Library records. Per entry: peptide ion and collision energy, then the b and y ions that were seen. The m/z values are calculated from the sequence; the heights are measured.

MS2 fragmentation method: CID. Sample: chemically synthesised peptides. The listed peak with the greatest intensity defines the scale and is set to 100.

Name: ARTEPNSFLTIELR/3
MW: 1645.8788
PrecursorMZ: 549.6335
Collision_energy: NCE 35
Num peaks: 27
175.119 2 y1
229.622 1 b4++
265.668 2 y4++
288.203 6 y2
316.192 6 y5++
372.734 6 y6++
378.685 6 b7++
417.246 18 y3
446.269 4 y7++
452.220 49 b8++
458.236 4 b4
489.785 2 y8++
508.762 100 b9++
530.330 78 y4
559.285 10 b10++
595.332 2 y10++
615.828 4 b11++
631.377 62 y5
659.854 1 y11++
669.331 1 b6
680.349 11 b12++
736.891 3 b13++
744.461 14 y6
756.363 7 b7
891.530 2 y7
903.432 9 b8
1016.516 3 b9

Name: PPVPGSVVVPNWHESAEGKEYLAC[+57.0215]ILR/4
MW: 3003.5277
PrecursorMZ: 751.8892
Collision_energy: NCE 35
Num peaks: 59
288.203 3 y2
294.181 9 b3
316.681 1 y5++
401.287 4 y3
448.255 2 b5
503.929 2 y13+++
535.287 4 b6
561.318 24 y4
583.324 3 y9++
592.630 9 y15+++
611.834 40 y10++
632.355 51 y5
634.356 25 b7
654.656 9 y16+++
656.671 3 b19+++
676.356 6 y11++
683.867 16 b13++
692.670 3 y17+++
699.685 27 b20+++
711.874 5 y12++
725.021 91 y18+++
733.424 46 b8
745.439 29 y6
755.390 1 y13++
758.044 1 y19+++
791.067 2 y20+++
791.904 11 b15++
815.413 10 b23+++
819.911 29 y14++
824.090 4 y21+++
827.423 6 b16++
832.493 52 b9
853.100 5 y22+++
868.757 6 b24+++
872.108 4 y23+++
888.441 34 y15++
891.944 47 b17++
904.458 46 y24+++
906.451 6 b25+++
908.502 38 y7
920.455 18 b18++
929.545 17 b10
937.481 9 y25+++
944.146 3 b26+++
969.832 3 y26+++
981.481 11 y16++
984.502 26 b19++
1037.545 23 y8
1038.502 22 y17++
1043.588 11 b11
1049.024 3 b20++
1087.028 100 y18++
1130.555 2 b21++
1136.563 20 y19++
1186.097 9 y20++
1187.097 6 b22++
1222.661 3 y10
1229.668 5 b12
1235.631 2 y21++

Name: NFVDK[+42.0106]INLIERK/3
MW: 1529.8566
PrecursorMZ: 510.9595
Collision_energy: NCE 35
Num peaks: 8
216.632 3 y3++
262.119 9 b2
361.187 4 b3
443.279 2 y7++
528.332 2 y8++
585.846 26 y9++
635.380 100 y10++
708.914 3 y11++

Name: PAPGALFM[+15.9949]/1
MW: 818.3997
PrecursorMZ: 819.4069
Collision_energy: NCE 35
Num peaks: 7
313.122 2 y2
394.208 3 b5
426.206 2 y3
507.293 11 b6
651.317 100 y6
654.361 18 b7
722.354 2 y7

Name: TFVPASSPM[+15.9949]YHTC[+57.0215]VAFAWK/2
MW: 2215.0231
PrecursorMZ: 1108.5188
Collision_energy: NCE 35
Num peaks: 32
333.192 2 y2
404.229 3 y3
445.245 1 b4
551.298 4 y4
622.335 4 y5
690.346 2 b7
721.403 2 y6
763.850 3 y12++
807.366 3 y13++
833.374 3 b15++
850.882 2 y14++
881.434 3 y7
906.908 1 b16++
934.927 100 y16++
942.426 3 b17++
982.482 6 y8
984.461 17 y17++
1035.466 2 b18++
1057.995 1 y18++
1119.540 3 y9
1234.556 3 b11
1282.604 1 y10
1495.634 1 b13
1526.692 11 y12
1594.703 2 b14
1613.724 4 y13
1665.740 2 b15
1700.756 3 y14
1771.793 2 y15
1812.808 2 b16
1868.846 4 y16
1883.845 2 b17

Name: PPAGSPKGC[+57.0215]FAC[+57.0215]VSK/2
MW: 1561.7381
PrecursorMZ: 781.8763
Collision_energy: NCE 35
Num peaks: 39
234.145 5 y2
266.150 4 b3
323.171 5 b4
333.213 7 y3
346.690 1 b8++
410.203 26 b5
426.705 2 b9++
436.194 2 y7++
464.704 7 y8++
493.244 10 y4
507.256 2 b6
528.752 3 y9++
535.758 6 b11++
564.281 9 y5
577.278 9 y10++
615.773 10 b12++
620.794 4 y11++
635.351 22 b7
649.305 6 y12++
665.308 16 b13++
684.824 13 y13++
692.373 7 b8
708.824 21 b14++
711.349 12 y6
733.350 100 y14++
852.403 5 b9
871.380 5 y7
928.402 23 y8
999.472 9 b10
1056.496 5 y9
1070.509 21 b11
1153.549 49 y10
1230.539 11 b12
1240.581 7 y11
1297.603 8 y12
1329.608 21 b13
1368.640 9 y13
1416.640 6 b14
1465.693 6 y14

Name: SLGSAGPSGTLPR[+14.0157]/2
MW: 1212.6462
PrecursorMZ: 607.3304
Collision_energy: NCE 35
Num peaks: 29
189.135 5 y1
201.123 6 b2
258.145 7 b3
286.187 13 y2
322.690 3 y6++
345.177 4 b4
371.216 17 y7++
399.271 17 y3
399.727 13 y8++
416.214 24 b5
435.246 15 y9++
473.235 14 b6
478.762 25 y10++
500.319 32 y4
507.272 61 y11++
557.341 29 y5
563.814 30 y12++
570.288 21 b7
644.373 8 y6
657.320 11 b8
714.342 61 b9
741.425 51 y7
798.447 100 y8
815.389 38 b10
869.484 21 y9
928.473 9 b11
956.516 4 y10
1013.537 8 y11
1025.526 4 b12

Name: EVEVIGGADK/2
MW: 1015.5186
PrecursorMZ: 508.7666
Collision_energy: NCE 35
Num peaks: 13
229.118 5 b2
262.140 3 y2
333.177 2 y3
358.161 1 b3
390.198 8 y4
394.711 5 y8++
447.220 100 y5
457.229 3 b4
560.304 63 y6
570.313 4 b5
627.335 1 b6
659.372 11 y7
788.415 16 y8

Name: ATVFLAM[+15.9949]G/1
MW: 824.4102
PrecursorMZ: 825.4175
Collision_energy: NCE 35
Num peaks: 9
294.112 7 y3
407.196 14 y4
419.229 5 b4
532.313 23 b5
554.264 35 y5
603.350 49 b6
653.333 15 y6
750.385 100 b7
754.380 10 y7

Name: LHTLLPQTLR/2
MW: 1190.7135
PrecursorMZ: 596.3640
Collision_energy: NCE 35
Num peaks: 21
175.119 2 y1
251.150 44 b2
288.203 2 y2
338.213 1 b6++
352.198 14 b3
389.251 2 y3
420.769 1 y7++
452.766 3 b8++
465.282 15 b4
509.308 4 b9++
517.309 2 y4
539.822 15 y9++
578.366 100 b5
614.362 60 y5
675.419 2 b6
727.446 22 y6
803.477 3 b7
840.530 29 y7
904.525 3 b8
941.578 84 y8
1017.609 2 b9

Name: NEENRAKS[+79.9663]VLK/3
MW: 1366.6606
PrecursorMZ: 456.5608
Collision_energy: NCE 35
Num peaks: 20
130.602 2 y2++
147.113 6 y1
244.093 14 b2
260.197 4 y2
322.143 2 b5++
327.683 2 y5++
359.265 7 y3
363.202 1 y6++
373.135 6 b3
421.709 22 b7++
441.252 7 y7++
498.274 17 y8++
505.209 19 b8++
526.264 8 y4
554.743 21 b9++
562.795 100 y9++
611.285 11 b10++
627.316 28 y10++
643.279 2 b5
714.317 2 b6